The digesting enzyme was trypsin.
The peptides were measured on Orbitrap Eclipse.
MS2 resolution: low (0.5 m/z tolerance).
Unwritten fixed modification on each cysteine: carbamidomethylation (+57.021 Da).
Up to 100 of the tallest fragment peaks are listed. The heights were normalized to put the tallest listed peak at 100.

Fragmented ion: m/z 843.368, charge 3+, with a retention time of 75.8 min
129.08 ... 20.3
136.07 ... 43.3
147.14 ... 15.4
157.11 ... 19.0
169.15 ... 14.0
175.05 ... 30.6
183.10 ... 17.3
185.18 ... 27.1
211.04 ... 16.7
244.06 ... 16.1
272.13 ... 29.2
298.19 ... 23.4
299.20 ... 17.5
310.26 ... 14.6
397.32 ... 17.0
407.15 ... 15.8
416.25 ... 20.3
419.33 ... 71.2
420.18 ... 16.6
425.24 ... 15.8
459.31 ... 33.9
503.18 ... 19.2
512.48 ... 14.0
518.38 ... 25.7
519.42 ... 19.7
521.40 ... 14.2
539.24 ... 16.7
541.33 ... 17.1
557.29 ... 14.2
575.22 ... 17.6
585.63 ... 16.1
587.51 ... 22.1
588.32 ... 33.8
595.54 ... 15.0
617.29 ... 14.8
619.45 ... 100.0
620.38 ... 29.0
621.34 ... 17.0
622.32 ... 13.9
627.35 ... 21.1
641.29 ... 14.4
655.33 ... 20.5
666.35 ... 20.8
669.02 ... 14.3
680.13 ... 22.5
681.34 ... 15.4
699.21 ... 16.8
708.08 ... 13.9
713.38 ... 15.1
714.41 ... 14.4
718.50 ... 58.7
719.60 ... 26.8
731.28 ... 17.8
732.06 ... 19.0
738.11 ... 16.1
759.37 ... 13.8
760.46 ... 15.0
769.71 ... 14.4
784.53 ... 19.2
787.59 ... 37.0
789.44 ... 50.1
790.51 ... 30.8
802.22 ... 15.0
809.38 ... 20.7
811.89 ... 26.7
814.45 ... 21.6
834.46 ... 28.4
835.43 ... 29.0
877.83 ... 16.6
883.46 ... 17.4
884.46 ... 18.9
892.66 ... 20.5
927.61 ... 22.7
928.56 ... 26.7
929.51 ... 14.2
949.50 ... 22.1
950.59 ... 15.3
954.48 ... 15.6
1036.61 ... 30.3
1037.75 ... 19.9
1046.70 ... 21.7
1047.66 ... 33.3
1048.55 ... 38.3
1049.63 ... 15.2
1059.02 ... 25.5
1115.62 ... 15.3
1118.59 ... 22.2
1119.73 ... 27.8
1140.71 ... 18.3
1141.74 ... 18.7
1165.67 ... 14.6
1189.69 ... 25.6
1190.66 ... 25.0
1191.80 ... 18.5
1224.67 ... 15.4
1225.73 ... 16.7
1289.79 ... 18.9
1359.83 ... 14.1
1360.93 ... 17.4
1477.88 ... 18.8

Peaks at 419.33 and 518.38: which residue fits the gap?
Gap of 99.05 observed, consistent with residue mass 99.07 for valine (V).

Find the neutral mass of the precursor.
With 1.00728 as the proton mass, (m/z − 1.00728) × 3 = 2527.082 Da.

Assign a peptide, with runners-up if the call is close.
ALNEEFDEGNDEESCAVTVFPR, 0.99

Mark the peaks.
175.05: y1+
272.13: y2+
419.33: y3+
518.38: y4+
619.45: y5+
310.26: y5++
718.50: y6+
789.44: y7+
949.50: y8+
1036.61: y9+
1165.67: y10+
1115.62: y19++
185.18: b2+
557.29: b5+
157.11: a2+ or y1-H2O+
420.18: y3+ iso1
620.38: y5+ iso1
719.60: y6+ iso1
950.59: y8+ iso1
1037.75: y9+ iso1